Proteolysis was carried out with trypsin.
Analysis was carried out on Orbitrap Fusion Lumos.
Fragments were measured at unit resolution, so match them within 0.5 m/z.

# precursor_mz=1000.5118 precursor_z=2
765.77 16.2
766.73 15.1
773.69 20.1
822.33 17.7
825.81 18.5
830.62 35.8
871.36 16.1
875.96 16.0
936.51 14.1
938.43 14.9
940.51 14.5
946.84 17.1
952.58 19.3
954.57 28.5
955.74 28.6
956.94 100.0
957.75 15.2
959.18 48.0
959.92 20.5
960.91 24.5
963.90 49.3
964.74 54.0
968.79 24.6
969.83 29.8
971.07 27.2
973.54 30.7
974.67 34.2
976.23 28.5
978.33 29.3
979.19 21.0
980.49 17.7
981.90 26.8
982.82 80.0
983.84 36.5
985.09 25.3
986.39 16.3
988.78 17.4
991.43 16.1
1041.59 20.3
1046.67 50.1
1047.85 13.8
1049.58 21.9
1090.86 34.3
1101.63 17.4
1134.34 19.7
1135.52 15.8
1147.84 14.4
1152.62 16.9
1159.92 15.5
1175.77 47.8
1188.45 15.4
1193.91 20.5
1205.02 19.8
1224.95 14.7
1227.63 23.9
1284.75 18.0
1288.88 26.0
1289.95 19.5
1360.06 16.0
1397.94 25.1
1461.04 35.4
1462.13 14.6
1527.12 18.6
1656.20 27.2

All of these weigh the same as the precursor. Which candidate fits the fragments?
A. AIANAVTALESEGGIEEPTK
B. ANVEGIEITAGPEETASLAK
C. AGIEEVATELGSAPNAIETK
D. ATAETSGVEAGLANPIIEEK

Option A, AIANAVTALESEGGIEEPTK. The matched b and y ions number 17 for A, 3 for B, 2 for C and 3 for D.

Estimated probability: 99%
Annotation: 1046.67 y10, 1175.77 y11, 830.62 y8, 1461.04 y14, 954.57 b10, 1656.20 b17, 1288.88 y12, 1397.94 b15, 1227.63 b13, 1041.59 b11, 773.69 y7, 1289.95 y12 isotope, 1527.12 b16, 825.81 b9, 1284.75 b14, 1462.13 y14 isotope, 1047.85 y10 isotope